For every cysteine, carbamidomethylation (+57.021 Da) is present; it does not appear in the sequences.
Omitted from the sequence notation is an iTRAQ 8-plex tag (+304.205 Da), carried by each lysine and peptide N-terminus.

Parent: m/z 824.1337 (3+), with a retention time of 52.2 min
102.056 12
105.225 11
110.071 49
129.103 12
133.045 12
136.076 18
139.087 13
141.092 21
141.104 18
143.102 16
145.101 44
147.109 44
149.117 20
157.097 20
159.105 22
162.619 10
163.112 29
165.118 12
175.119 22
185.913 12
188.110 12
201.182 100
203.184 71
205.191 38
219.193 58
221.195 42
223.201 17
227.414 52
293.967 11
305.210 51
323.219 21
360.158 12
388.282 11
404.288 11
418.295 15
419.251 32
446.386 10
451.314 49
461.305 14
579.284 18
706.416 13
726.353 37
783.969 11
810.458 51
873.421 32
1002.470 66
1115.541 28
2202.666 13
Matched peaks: 102.056 (Imm-E), 305.210 (tag ion), 419.251 (b1), 451.314 (y1), 579.284 (b2), 726.353 (b3), 810.458 (y4), 873.421 (b4), 1002.470 (b5), 1115.541 (b6)
Candidates, best first:
* NCFFEIIKPFDK - 0.99
Error: -2.6 ppm

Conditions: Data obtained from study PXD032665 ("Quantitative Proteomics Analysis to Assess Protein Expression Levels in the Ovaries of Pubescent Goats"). The sample material stems from Capra hircus. Experimental condition: strain: Anhui white goat; material: ovary; itraq mix: prepubertal and pubertal ovaries. The protein sample was treated with trypsin for digestion. The instrument in this experiment was Q Exactive HF.